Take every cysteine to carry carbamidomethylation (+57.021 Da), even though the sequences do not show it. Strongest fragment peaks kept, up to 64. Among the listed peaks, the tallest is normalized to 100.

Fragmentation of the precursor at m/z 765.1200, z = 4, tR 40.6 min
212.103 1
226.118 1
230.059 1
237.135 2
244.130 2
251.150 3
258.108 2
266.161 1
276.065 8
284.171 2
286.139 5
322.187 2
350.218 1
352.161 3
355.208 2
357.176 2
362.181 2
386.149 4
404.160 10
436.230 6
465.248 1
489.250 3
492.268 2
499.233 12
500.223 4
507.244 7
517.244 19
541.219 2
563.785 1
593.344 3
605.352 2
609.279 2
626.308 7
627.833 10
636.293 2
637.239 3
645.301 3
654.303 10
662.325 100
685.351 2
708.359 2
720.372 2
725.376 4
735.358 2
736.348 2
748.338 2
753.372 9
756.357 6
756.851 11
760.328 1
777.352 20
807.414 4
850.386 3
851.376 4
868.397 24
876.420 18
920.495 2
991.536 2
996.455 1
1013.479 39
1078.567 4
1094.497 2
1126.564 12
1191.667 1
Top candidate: DN(deam)LKGTFATLSELHCDKLHVDPENFR
Match probability: 0.80
Close rivals: DNLKGTFATLSELHCDKLHVDPENFR at M+1 (prob. 0.10)
Protein match: Hemoglobin subunit beta (HBB, P68871)
Taxon: Homo sapiens
Neutral mass: 3056.451 Da
Fragment annotation (top candidate): 237.135 is int HV | 244.130 is int DK | 251.150 is int LH | 276.065 is int CD | 322.187 is y(2) | 350.218 is int LHV | 352.161 is int HVD | 404.160 is int CDK | 436.230 is y(3) | 465.248 is int LHVD | 507.244 is y(8)^2+ | 517.244 is int CDKL | 541.219 is int HCDK | 563.785 is y(9)^2+ | 627.833 is y(10)^2+ | 645.301 is y(5)-NH3 | 662.325 is y(5) | 685.351 is y(11)^2+ | 756.357 is y(12)-H2O^2+ | 756.851 is y(12)-NH3^2+ | 760.328 is y(6)-NH3 | 777.352 is y(6) | 876.420 is y(7) | 996.455 is y(8)-NH3 | 1013.479 is y(8) | 1126.564 is y(9)

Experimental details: Biological source: Homo sapiens. Sample conditions: material: lung tissue; clinical group: adjacent non-tumor lung; method: label-free LC-MS/MS, Q Exactive, basic reversed-phase fractionation; fraction: bRPLC fraction 12. The fragments were produced by HCD.